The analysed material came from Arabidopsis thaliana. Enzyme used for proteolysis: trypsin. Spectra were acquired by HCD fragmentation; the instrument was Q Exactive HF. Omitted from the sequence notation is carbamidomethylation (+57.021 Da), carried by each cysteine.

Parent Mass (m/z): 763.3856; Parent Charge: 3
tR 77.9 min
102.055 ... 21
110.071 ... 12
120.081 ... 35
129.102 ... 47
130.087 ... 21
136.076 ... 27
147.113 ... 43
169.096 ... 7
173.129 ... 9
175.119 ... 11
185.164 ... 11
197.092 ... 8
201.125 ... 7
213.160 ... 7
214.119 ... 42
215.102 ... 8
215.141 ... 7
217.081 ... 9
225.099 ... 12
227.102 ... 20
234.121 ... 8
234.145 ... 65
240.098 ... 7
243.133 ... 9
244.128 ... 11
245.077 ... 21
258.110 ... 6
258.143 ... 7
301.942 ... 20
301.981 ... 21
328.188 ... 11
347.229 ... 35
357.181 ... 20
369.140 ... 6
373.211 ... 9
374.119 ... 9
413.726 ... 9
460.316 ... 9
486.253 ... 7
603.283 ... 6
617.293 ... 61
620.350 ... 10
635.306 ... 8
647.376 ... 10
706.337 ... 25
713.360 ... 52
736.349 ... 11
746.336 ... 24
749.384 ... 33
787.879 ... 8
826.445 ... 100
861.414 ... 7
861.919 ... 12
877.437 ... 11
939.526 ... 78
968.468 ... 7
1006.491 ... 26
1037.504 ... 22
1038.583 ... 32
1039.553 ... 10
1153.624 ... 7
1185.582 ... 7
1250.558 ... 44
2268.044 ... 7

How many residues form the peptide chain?
Length: 19 residues.

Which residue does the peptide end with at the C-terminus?
K, that is, lysine.

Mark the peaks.
147.113 y1 +K, 234.145 y2 +S, 347.229 y3 +L, 460.316 y4 +L, 620.350 y5 +C, 749.384 y6 +E, 877.437 y7 +Q, 1006.491 y8 +E, 1250.558 y10 +DE, 713.360 b6, 357.181 b6++, 826.445 b7 +I, 413.726 b7++, 939.526 b8 +L, 1038.583 b9 +V, 1153.624 b10 +D, 129.102 y1-H2O, 130.087 y1-NH3, 173.129 internal-LS-CO, 185.164 internal-LV-CO, 201.125 internal-LS, 213.160 internal-LV, 215.102 internal-VD, 215.141 internal-LE-CO, 217.081 internal-DE-CO, 240.098 internal-EQ-H2O, 243.133 internal-LE, 245.077 internal-DE, 258.110 internal-EQ, 328.188 internal-LVD, 374.119 internal-DEE, 102.055 imm. E

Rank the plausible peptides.
RLEEQGILVDEEQECLLSK [very high, 99%]